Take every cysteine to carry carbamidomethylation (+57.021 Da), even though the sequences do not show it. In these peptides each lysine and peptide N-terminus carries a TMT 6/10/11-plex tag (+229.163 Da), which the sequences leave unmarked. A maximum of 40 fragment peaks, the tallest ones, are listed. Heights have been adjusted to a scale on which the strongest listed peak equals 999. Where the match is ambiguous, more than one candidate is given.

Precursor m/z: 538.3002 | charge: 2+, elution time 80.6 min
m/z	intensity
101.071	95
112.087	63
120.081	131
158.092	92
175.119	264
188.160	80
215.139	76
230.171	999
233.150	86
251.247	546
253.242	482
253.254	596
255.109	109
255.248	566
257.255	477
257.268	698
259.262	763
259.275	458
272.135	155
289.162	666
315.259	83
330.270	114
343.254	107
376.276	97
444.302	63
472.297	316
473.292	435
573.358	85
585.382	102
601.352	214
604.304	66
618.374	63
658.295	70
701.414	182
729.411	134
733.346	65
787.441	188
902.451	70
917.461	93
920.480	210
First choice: IEVSENR - toss-up, 50%; or LEDTVNR - long shot, 5%; or something else - toss-up, 45%
More than one sequence is compatible with the scan.
Measured neutral mass: 1074.586 Da
Fragment matches for the leading candidate: 112.087 = immonium R-NH3; 158.092 = y1-NH3+; 175.119 = y1+; 230.171 = whole tag; 272.135 = y2-NH3+; 289.162 = y2+; 315.259 = a1+; 343.254 = b1+; 444.302 = a2+; 472.297 = b2+; 604.304 = y5+; 733.346 = y6+; 787.441 = b5+

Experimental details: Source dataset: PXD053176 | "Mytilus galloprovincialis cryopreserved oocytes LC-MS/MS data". Organism: Mytilus galloprovincialis. The sample: material: oocytes; multiplexed conditions: seawater control, DMSO 1.5 M, ethylene glycol 1.5 M, each cryoprotectant with flash freezing or monitored slow freezing; fraction: 2. The protease here was trypsin. Analysis was carried out on LTQ Orbitrap Elite.